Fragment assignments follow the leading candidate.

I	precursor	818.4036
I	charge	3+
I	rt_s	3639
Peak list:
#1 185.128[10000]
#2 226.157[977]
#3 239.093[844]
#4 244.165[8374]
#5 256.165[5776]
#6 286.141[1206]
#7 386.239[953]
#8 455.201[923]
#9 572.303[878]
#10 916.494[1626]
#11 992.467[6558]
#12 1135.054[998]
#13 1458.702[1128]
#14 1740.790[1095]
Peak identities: 185.128 b2, 226.157 y2-H2O, 244.165 y2, 256.165 b3, 286.141 internal AVD, 386.239 y4, 455.201 internal PGYH, 572.303 y6, 992.467 y18²⁺, 1458.702 y13
Matches:
#1 AIAVDPGYHAYGGFYWLDAAAPK - probable
Mods: none | Monoisotopic mass: 2452.1852 Da | Precursor mass error: +1.5 ppm | Share of listed intensity explained: 89% | Bonds covered: 7 of 22 | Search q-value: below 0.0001 | From protein: peptidoglycan lytic exotransglycosylase (CCNA_03856, A0A0H3CDC9) | Position in protein: 316-338 | Measured neutral mass: 2452.189 Da | Stretches of unproven order: A1-I2, V4-D5, P6-A10, Y11-L17, D18-A19, P22-K23

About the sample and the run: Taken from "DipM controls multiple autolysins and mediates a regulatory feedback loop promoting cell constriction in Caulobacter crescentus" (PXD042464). Organism(s): Caulobacter vibrioides. Formaldehyde-crosslinked cells grown in M2G with xylose were lysed (French press, Triton X-100), anti-FLAG magnetic bead pull-down, on-bead trypsin digestion, C18 cleanup, LC-MS/MS on Q Exactive Plus. The sample: strain: NA1000 derivative; material: cells; extract: anti-FLAG co-immunoprecipitation after formaldehyde crosslinking. Digestion was done with trypsin. MS instrument: Q Exactive Plus | fragmentation: HCD.